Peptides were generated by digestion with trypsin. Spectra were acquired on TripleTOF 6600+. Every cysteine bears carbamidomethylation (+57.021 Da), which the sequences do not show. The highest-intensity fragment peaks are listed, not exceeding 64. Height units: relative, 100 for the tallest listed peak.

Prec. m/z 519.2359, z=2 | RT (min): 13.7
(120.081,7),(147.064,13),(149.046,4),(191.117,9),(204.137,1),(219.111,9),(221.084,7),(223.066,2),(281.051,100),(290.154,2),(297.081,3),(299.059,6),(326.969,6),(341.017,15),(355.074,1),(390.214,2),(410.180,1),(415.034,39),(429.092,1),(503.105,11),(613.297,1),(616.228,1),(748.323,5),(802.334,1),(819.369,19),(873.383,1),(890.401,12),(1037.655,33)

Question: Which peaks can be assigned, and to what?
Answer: 819.369 = y(7) | 890.401 = y(8) | 191.117 = a(2) | 219.111 = b(2) | 120.081 = immonium F | 748.323 = y(6) | 390.214 = y(3) | 290.154 = b(3) | 204.137 = y(2) | 410.180 = y(7)++ | 802.334 = y(7)-NH3 | 873.383 = y(8)-NH3

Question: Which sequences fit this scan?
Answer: FAANDEWGK
ID confidence: very high, 99%

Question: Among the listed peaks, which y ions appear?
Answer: y2, y3, y6, y7 and y8.

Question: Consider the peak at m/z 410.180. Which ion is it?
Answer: mz=410.180; ion=y(7)++; description=the last 7 residues (ANDEWGK), charge 2+

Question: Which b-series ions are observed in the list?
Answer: b2 and b3.

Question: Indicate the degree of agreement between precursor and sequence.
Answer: With a calculated m/z of 519.2380, the error comes to -4.0 ppm.